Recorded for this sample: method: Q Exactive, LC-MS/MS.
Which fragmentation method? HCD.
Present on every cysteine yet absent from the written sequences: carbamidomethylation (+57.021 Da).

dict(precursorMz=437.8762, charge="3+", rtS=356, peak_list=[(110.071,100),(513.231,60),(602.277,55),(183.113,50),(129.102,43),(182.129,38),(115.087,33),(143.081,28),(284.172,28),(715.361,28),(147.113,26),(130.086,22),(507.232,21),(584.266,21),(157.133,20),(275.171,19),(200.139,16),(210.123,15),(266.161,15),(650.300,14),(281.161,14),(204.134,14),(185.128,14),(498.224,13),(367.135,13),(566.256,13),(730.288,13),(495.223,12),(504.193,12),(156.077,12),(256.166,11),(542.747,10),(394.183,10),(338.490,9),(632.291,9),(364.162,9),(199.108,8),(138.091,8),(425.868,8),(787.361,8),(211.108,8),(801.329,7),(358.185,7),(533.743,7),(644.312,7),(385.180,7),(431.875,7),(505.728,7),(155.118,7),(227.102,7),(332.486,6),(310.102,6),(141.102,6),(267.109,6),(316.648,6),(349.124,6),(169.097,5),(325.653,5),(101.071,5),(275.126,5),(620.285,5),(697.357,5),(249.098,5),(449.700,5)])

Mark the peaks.
147.11 y_1 +K | 284.17 y_2 +H | 650.30 y_5 +HND | 325.65 y_5^2 | 787.36 y_6 +H | 394.18 y_6^2 | 507.23 y_8^2 +PE | 338.49 y_8^3 | 542.75 y_9^2 +A | 129.10 y_1-H2O | 130.09 y_1-NH3 | 266.16 y_2-H2O | 632.29 y_5-H2O | 316.65 y_5-H2O^2 | 385.18 y_6-H2O^2 | 449.70 y_7-H2O^2 | 498.22 y_8-H2O^2 | 533.74 y_9-H2O^2 | 210.12 b_2-H2O | 211.11 b_2-NH3 | 281.16 b_3-H2O | 644.31 b_6-H2O | 505.73 b_9-H2O^2 | 101.07 a_1 | 200.14 a_2 | 431.88 prec-H2O^3 | 141.10 internal AP-CO | 169.10 internal AP | 199.11 internal PE-CO | 227.10 internal PE | 249.10 internal EH-H2O | 267.11 internal EH | 275.13 internal HH | 364.16 internal PEH | 367.14 internal HND | 504.19 internal HHND | 730.29 internal PEHHND | 110.07 immonium H

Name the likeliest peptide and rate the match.
QVAPEHHNDHK
How sure: 0.99